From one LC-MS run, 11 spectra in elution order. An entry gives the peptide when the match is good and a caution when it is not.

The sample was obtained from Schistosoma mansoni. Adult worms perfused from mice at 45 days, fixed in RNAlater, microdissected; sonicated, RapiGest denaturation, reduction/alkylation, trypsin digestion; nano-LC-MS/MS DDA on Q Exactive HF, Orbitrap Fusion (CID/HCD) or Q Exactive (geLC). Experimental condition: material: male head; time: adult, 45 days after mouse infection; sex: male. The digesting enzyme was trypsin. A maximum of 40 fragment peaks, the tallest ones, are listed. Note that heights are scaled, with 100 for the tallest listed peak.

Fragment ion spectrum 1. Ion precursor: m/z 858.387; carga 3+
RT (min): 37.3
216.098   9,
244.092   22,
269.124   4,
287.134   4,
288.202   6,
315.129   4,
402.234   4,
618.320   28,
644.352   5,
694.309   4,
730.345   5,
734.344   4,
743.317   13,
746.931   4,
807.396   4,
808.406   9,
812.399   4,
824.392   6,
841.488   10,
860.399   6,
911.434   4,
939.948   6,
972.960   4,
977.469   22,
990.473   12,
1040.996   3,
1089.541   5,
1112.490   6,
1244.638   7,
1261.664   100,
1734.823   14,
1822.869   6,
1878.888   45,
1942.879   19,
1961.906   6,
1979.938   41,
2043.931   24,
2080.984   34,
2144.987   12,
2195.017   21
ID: GDAANTTGSSM[Oxidation]STDKRPFDENTVR (confidence 0.90)
PTMs: oxidation on M11 | Species: Schistosoma mansoni | Order not fixed by the main ion series: G1-A3, G8-D14, K15-R16, P17-D19, E20-R24
Ions assigned: 216.098: a3 | 244.092: b3 | 287.134: a4 | 315.129: b4 | 618.320: y5 | 977.469: y8 | 1244.638: y10-NH3 | 1261.664: y10 | 1878.888: y17-CH4SO | 1942.879: y17 | 1979.938: y18-CH4SO | 2043.931: y18 | 2080.984: y19-CH4SO | 2144.987: y19 | 2195.017: y20-CH4SO

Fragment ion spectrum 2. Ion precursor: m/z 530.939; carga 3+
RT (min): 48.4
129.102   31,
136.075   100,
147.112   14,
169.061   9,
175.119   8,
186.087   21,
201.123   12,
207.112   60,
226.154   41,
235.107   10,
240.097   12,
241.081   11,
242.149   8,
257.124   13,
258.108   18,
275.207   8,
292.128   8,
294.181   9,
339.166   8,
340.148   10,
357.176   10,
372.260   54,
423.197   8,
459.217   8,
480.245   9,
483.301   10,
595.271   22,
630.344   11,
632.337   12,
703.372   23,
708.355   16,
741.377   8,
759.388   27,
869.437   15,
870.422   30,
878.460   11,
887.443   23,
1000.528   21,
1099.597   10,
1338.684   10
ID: AYQEVLQEEEPKK (confidence 0.99)
PTMs: none | Order not fixed by the main ion series: A1-Y2, Q3-E4
Ions assigned: 129.102: y1-H2O | 136.075: imm. Y | 147.112: y1 | 207.112: a2 | 226.154: internal-PK | 235.107: b2 | 240.097: internal-QE-H2O | 242.149: y4-H2O++ | 258.108: internal-QE | 275.207: y2 | 292.128: internal-YQ | 339.166: internal-QEV-H2O | 357.176: internal-QEV | 372.260: y3 | 630.344: y5 | 741.377: y6-H2O | 759.388: y6 | 869.437: y7-H2O | 870.422: y7-NH3 | 887.443: y7 | 1000.528: y8 | 1099.597: y9 | 1338.684: y11-H2O

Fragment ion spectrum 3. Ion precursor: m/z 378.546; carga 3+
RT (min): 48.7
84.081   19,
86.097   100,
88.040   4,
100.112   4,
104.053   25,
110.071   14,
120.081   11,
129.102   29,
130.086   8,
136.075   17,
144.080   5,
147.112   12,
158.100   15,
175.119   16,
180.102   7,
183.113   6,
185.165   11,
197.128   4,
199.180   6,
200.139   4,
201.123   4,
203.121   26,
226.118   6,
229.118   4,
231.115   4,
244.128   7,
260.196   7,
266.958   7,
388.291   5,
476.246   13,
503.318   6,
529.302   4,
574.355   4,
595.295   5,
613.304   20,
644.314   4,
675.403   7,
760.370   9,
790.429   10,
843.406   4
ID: MVLDTADKLK (confidence 0.99)
PTMs: none | Order not fixed by the main ion series: M1-V2
Ions assigned: 84.081: imm. K-NH3 | 86.097: imm. L/I | 88.040: imm. D | 104.053: imm. M | 129.102: y1-H2O | 130.086: y1-NH3 | 147.112: y1 | 201.123: internal-LD-CO | 203.121: a2 | 229.118: internal-LD | 231.115: b2 | 244.128: internal-DK | 260.196: y2 | 388.291: y3 | 503.318: y4 | 574.355: y5 | 613.304: b6-H2O | 675.403: y6 | 790.429: y7

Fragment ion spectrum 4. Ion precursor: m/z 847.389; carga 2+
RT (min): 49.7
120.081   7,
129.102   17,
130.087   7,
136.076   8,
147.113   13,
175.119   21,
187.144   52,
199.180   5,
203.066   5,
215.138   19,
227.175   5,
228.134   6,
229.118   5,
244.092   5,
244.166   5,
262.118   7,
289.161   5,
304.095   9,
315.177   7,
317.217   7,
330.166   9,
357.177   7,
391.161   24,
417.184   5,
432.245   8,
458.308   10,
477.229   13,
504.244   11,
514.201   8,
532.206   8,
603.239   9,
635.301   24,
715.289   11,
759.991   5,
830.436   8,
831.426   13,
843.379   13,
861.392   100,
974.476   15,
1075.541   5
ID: TLDSDSTLPEGTSQDK (confidence 0.99)
PTMs: none | Order not fixed by the main ion series: T1-L2, S4-T7, P9-E10, G11-T12, S13-D15
Ions assigned: 129.102: y1-H2O | 130.087: y1-NH3 | 147.113: y1 | 187.144: a2 | 203.066: internal-DS | 215.138: b2 | 229.118: internal-LD | 244.092: internal-QD | 330.166: b3 | 477.229: y4 | 635.301: y6 | 843.379: y8-H2O | 861.392: y8 | 974.476: y9

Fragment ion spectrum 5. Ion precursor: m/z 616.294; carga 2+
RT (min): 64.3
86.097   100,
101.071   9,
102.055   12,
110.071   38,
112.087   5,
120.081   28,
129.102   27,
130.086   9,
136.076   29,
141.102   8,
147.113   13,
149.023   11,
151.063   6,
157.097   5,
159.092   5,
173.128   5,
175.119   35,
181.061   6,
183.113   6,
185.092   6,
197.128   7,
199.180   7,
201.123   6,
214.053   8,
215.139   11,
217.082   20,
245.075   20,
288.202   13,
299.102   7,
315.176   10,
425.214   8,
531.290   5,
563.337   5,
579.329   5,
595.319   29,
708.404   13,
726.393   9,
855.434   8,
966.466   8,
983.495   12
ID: TM[Oxidation]QEYAAVFR (confidence 0.99)
PTMs: oxidation on M2 | Species: Schistosoma mansoni | Order not fixed by the main ion series: T1-M2, Y5-F9
Ions assigned: 101.071: imm. Q | 102.055: imm. E | 112.087: imm. R-NH3 | 120.081: imm. F | 136.076: imm. Y | 175.119: y1 | 185.092: b2-CH4SO | 726.393: y6 | 855.434: y7 | 966.466: y8-NH3 | 983.495: y8

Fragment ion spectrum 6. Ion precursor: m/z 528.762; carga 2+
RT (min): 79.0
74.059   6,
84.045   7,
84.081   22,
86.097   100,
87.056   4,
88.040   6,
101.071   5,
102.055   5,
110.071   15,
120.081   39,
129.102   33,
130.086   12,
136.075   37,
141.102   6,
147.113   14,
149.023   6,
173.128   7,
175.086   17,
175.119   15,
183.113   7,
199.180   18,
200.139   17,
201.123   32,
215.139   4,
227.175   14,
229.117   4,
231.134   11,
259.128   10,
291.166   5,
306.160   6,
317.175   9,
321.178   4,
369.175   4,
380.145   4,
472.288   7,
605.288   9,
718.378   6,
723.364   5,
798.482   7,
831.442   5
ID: FWYENAVK (confidence 0.90)
PTMs: none | Species: Schistosoma mansoni | Order not fixed by the main ion series: F1-W2, Y3-V7
Ions assigned: 84.045: imm. E-H2O | 84.081: imm. K-NH3 | 87.056: imm. N | 102.055: imm. E | 120.081: imm. F | 129.102: y1-H2O | 130.086: y1-NH3 | 136.075: imm. Y | 147.113: y1 | 306.160: a2 | 723.364: y6

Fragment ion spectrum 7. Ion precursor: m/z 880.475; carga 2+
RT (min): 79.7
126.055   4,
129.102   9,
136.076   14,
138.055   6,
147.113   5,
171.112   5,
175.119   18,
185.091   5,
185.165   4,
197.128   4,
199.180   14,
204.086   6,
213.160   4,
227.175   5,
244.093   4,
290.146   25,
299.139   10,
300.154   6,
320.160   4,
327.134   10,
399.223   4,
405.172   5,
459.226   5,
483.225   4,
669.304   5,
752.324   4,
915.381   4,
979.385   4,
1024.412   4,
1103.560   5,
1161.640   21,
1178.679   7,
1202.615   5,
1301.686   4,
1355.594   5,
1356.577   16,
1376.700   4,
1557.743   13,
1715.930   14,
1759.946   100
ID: YYVGVPTGSRPITPPR (confidence 0.90)
PTMs: none | Species: Schistosoma mansoni | Order not fixed by the main ion series: V3-G4, P6-P15
Ions assigned: 136.076: imm. Y | 175.119: y1 | 299.139: a2 | 320.160: internal-YVG | 327.134: b2 | 483.225: b4 | 1161.640: y11-NH3 | 1178.679: y11 | 1759.946: prec

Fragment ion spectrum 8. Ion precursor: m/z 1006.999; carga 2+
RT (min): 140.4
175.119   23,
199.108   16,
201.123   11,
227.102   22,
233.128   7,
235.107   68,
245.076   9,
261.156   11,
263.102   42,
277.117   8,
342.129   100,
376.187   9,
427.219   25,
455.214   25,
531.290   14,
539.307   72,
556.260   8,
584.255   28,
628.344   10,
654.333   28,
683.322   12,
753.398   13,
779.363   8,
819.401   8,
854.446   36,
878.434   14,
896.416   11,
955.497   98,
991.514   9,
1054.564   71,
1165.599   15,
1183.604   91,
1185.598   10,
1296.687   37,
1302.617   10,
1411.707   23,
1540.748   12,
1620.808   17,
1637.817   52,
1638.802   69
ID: DFLPEDIEVTTVDNHLR (confidence 0.99)
PTMs: none | Species: Schistosoma mansoni | Order not fixed by the main ion series: D1-F2, N14-L16
Ions assigned: 175.119: y1 | 199.108: internal-PE-CO | 201.123: internal-VT | 227.102: internal-PE | 235.107: a2 | 245.076: internal-ED | 263.102: b2 | 342.129: internal-PED | 376.187: b3 | 455.214: internal-LPED | 539.307: y4 | 584.255: internal-PEDIE | 654.333: y5 | 683.322: internal-PEDIEV | 753.398: y6 | 819.401: y14++ | 854.446: y7 | 955.497: y8 | 1054.564: y9 | 1165.599: y10-H2O | 1183.604: y10 | 1296.687: y11 | 1411.707: y12 | 1540.748: y13 | 1637.817: y14

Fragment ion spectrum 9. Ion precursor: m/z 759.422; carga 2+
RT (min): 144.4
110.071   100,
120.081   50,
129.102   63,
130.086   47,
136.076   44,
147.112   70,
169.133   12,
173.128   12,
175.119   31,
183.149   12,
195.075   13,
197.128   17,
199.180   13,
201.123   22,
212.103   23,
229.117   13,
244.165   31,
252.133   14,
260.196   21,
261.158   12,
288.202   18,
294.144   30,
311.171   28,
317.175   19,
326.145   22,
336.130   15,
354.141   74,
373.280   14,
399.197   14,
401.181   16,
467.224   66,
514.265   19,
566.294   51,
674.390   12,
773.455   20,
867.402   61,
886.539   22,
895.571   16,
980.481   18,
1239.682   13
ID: NPVFIAQIYDLPK (confidence 0.90)
PTMs: none | Species: Schistosoma mansoni | Order not fixed by the main ion series: N1-P2, F4-L11
Ions assigned: 120.081: imm. F | 129.102: y1-H2O | 130.086: y1-NH3 | 136.076: imm. Y | 147.112: y1 | 195.075: b2-NH3 | 212.103: b2 | 244.165: y2 | 294.144: b3-NH3 | 311.171: b3

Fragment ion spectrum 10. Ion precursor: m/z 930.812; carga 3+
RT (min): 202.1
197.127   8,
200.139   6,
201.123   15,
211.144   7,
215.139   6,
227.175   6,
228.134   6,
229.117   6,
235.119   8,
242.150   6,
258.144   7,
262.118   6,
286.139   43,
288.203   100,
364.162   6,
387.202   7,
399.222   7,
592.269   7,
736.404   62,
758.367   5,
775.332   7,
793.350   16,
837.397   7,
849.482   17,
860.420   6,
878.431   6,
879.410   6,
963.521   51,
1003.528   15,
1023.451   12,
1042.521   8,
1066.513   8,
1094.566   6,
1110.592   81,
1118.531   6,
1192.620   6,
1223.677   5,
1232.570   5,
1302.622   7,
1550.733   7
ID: DGLLQPHELDGGSFTIFNLGIYDIR (confidence 0.90)
PTMs: none | Species: Schistosoma mansoni | Order not fixed by the main ion series: D1-L3, Q5-L9, G11-T15, G20-D23, I24-R25
Ions assigned: 197.127: internal-TI-H2O | 200.139: internal-NL-CO | 201.123: internal-LD-CO | 215.139: internal-TI | 227.175: internal-LL | 228.134: internal-NL | 229.117: internal-LD | 235.119: internal-PH | 242.150: internal-LQ | 258.144: a3 | 262.118: internal-FN | 286.139: b3 | 288.203: y2 | 364.162: internal-PHE | 399.222: b4 | 592.269: internal-PHELD | 736.404: y6 | 849.482: y7 | 963.521: y8 | 1003.528: b9 | 1110.592: y9 | 1118.531: b10 | 1223.677: y10

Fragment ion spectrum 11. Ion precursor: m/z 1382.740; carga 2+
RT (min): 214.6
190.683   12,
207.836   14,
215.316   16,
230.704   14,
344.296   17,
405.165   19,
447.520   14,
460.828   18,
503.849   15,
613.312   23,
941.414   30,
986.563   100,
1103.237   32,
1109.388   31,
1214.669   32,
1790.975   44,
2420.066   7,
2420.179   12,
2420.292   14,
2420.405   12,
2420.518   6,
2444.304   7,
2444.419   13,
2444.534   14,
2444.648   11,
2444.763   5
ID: TTSDLLLVMSNLYVLDGGSLSLSPLR (confidence 0.60)
Ions assigned: 405.165: b4 | 613.312: b6-H2O | 986.563: y10 | 1214.669: y12 | 1790.975: y17